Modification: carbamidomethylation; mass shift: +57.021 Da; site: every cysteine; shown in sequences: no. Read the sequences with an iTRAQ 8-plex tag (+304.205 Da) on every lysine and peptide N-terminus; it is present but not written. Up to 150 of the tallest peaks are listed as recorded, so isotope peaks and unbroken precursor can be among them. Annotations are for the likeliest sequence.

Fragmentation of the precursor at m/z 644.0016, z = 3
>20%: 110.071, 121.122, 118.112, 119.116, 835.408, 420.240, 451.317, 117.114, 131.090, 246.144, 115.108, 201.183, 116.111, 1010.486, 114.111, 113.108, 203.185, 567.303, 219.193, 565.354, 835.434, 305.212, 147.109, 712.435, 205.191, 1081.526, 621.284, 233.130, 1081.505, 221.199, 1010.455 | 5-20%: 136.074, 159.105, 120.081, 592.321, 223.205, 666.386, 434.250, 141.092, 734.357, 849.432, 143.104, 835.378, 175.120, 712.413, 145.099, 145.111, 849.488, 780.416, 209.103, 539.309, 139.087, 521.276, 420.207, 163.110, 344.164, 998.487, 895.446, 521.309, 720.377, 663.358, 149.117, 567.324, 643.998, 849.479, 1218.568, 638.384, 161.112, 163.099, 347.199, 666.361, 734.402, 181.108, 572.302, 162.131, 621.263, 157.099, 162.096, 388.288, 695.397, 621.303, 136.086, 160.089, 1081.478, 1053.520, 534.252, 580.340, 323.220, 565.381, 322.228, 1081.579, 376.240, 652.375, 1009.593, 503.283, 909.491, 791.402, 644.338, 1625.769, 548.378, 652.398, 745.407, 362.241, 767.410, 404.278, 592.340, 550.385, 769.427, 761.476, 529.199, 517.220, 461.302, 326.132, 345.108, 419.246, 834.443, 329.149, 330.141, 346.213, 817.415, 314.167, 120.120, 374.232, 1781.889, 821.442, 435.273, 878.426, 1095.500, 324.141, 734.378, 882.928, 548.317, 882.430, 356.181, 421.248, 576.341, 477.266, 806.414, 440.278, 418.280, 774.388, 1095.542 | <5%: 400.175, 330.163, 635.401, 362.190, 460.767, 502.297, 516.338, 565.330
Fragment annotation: 451.317 -> y1, 565.354 -> y2, 712.435 -> y3, 849.488 -> y4, 460.767 -> y5^2, 420.240 -> b1, 567.303 -> b2, 666.386 -> b3, 780.416 -> b4, 895.446 -> b5, 1010.486 -> b6, 1081.505 -> b7, 1218.568 -> b8, 695.397 -> y3-NH3, 878.426 -> b5-NH3, 539.309 -> a2, 638.384 -> a3, 1053.520 -> a7, 643.998 -> precursor^3, 110.071 -> imm. H, 305.212 -> intact tag, 113.108 -> reporter ion, 114.111 -> reporter ion, 115.108 -> reporter ion, 116.111 -> reporter ion, 117.114 -> reporter ion, 118.112 -> reporter ion, 119.116 -> reporter ion, 120.120 -> reporter ion, 121.122 -> reporter ion, 644.338 -> precursor^3 isotope
Interpretation: DFVNDDAHFNK
Match confidence: confident, 99%
Next best: none found
PTMs: only the fixed ones | Monoisotopic mass: 1928.9842 Da | Matched intensity: 42% | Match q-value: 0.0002 | Neutral mass: 1928.983 Da | Residues whose order the peaks leave open: none

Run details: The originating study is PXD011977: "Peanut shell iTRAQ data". The specimen is from Arachis hypogaea. Conditions of this sample: run type: fraction series; material: shell; extract: high-pH reversed-phase peptide fraction; itraq channels: mixed treatment conditions. For digestion, trypsin was used. Data acquired on TripleTOF 5600.